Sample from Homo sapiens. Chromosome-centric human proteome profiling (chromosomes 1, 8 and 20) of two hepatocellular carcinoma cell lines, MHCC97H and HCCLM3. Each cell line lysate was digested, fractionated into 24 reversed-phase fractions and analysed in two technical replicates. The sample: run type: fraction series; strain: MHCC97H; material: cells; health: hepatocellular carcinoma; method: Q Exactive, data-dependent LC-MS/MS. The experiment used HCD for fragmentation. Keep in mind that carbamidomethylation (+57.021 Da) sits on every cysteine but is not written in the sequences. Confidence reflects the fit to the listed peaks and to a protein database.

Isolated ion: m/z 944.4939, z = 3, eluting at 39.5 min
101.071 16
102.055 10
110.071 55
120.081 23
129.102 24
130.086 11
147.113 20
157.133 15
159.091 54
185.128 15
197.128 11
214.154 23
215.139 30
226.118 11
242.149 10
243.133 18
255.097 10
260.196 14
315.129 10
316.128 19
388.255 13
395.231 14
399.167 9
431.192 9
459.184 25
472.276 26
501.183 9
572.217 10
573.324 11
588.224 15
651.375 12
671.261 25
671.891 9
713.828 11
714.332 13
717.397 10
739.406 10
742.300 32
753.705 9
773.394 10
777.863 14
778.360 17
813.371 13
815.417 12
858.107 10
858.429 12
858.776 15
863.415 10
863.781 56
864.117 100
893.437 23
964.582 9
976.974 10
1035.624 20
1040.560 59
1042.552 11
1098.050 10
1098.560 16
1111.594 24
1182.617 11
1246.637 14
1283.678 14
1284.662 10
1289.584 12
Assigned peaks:
ion	m/z
y_1 +K	147.113
y_4 +GIA	388.255
y_9	964.582
y_10 +A	1035.624
y_20++	1098.050
y_23++ +PIS	1246.637
y_24+++ +P	863.781
b_2 +EL	243.133
y_1-H2O	129.102
y_1-NH3	130.086
a_1	102.055
a_2	215.139
imm(Q)	101.071
imm(H)	110.071
y_24+++ isotope	864.117
y_20++ isotope	1098.560
Rank 1: ELPPISPEHSSEEVHQAVLNLHGIAK
Assignment confidence: probable, 90%
Modified residues: none | Molecular formula: C125H199N35O40 | Bond coverage: 7 of 25 | Organism: Homo sapiens | Measured neutral mass: 2830.460 Da